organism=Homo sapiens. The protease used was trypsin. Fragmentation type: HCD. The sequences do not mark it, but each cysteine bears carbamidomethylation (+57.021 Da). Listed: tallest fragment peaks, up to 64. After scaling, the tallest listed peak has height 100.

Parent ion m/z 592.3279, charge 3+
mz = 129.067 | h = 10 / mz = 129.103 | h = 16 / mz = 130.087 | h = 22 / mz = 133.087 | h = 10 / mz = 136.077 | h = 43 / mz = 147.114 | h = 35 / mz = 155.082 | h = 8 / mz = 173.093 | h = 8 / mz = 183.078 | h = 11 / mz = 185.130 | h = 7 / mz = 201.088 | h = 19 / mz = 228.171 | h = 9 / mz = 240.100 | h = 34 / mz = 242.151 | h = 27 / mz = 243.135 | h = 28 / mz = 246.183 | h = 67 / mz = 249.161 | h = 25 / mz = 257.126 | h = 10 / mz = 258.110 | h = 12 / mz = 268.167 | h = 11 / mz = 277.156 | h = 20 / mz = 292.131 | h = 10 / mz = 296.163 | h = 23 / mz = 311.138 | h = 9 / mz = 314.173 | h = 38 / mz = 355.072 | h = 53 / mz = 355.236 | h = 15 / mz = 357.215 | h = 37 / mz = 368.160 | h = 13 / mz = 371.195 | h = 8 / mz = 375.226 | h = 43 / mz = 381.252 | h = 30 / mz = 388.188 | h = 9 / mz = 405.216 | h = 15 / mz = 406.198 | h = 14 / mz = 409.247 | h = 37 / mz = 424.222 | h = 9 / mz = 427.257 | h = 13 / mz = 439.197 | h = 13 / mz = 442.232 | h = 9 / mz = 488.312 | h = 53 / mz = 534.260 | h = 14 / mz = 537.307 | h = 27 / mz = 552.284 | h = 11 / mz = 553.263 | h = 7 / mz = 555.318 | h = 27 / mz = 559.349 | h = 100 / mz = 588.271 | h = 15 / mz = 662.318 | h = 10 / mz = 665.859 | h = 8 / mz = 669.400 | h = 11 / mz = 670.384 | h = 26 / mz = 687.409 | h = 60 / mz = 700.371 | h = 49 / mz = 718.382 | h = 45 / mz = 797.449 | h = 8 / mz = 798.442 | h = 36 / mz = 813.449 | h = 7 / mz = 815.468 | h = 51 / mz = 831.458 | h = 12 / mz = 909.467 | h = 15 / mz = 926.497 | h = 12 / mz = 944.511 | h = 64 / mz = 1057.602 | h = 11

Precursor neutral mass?
A neutral mass of 1773.962 Da follows from (m/z − 1.00728) × 3.

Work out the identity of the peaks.
147.114 is y1 +K | 246.183 is y2 +V | 375.226 is y3 +E | 488.312 is y4 +L | 559.349 is y5 +A | 687.409 is y6 +Q | 815.468 is y7 +Q | 944.511 is y8 +E | 1057.602 is y9 +L | 201.088 is b2 +EA | 314.173 is b3 +L | 427.257 is b4 +L | 555.318 is b5 +Q | 718.382 is b6 +Y | 129.103 is y1-H2O | 130.087 is y1-NH3 | 228.171 is y2-H2O | 357.215 is y3-H2O | 669.400 is y6-H2O | 670.384 is y6-NH3 | 798.442 is y7-NH3 | 926.497 is y8-H2O | 665.859 is y11-H2O 2+ | 183.078 is b2-H2O | 296.163 is b3-H2O | 409.247 is b4-H2O | 537.307 is b5-H2O | 700.371 is b6-H2O | 813.449 is b7-H2O | 173.093 is a2 | 185.130 is int AL | 240.100 is int EQ-H2O | 242.151 is int LQ | 243.135 is int LE | 249.161 is int YL-CO | 257.126 is int QQ | 258.110 is int EQ | 277.156 is int YL | 292.131 is int QY | 355.236 is int LLQ | 371.195 is int LEQ | 388.188 is int YLE-H2O | 405.216 is int LQY | 406.198 is int YLE | 442.232 is int QALE | 534.260 is int QYLE | 136.077 is imm. Y

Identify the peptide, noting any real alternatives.
EALLQYLEQQALEVK - firm, 99%